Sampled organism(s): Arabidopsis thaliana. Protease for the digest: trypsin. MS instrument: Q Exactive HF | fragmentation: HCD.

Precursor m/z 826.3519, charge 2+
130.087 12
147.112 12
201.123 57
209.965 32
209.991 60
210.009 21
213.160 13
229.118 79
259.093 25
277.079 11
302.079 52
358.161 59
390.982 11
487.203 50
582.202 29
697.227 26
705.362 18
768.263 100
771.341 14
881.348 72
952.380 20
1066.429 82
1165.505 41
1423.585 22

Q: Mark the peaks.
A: y1 at 147.112; y4 at 582.202; y5 at 697.227; y6 at 768.263; y7 at 881.348; y8 at 952.380; y9 at 1066.429; y10 at 1165.505; y12 at 1423.585; b2 at 229.118; b3 at 358.161; b4 at 487.203; y1-NH3 at 130.087; a2 at 201.123; internal EE at 259.093

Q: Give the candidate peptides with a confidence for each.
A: VEEEVNALADC[Carbamidomethyl]C[Carbamidomethyl]DK - 0.99

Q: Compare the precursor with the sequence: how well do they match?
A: The mass error is +1.6 ppm, as the calculated m/z is 826.3505.